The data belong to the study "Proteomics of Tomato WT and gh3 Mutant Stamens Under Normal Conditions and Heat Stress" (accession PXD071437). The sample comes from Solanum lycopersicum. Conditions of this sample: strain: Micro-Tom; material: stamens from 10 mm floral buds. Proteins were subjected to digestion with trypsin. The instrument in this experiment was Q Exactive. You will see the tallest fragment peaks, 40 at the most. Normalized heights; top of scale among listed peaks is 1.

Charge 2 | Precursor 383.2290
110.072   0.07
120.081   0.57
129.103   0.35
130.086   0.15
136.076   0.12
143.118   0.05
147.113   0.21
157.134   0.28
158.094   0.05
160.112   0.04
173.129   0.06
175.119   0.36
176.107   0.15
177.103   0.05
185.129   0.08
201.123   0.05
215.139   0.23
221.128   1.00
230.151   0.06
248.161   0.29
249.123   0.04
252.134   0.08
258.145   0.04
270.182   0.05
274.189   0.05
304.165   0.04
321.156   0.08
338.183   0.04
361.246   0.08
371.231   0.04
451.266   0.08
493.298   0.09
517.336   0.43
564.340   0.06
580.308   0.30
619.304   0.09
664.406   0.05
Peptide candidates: {"TFGVLTK": "65%", "TFGVITK": "35%"}
I/L variants: identical fragment masses.
Annotation, assuming the first:
110.072   0.07 ?
120.081   0.57 immonium F
129.103   0.35 y1-H2O+
130.086   0.15 y1-NH3+
136.076   0.12 ?
143.118   0.05 ?
147.113   0.21 y1+
157.134   0.28 ?
158.094   0.05 ?
160.112   0.04 ?
173.129   0.06 ?
175.119   0.36 ?
176.107   0.15 ?
177.103   0.05 ?
185.129   0.08 ?
201.123   0.05 ?
215.139   0.23 LT internal
221.128   1.00 a2+
230.151   0.06 y2-H2O+
248.161   0.29 y2+
249.123   0.04 b2+
252.134   0.08 ?
258.145   0.04 ?
270.182   0.05 GVL internal
274.189   0.05 ?
304.165   0.04 FGV internal
321.156   0.08 ?
338.183   0.04 ?
361.246   0.08 y3+
371.231   0.04 GVLT internal
451.266   0.08 ?
493.298   0.09 ?
517.336   0.43 y5+
564.340   0.06 ?
580.308   0.30 ?
619.304   0.09 ?
664.406   0.05 y6+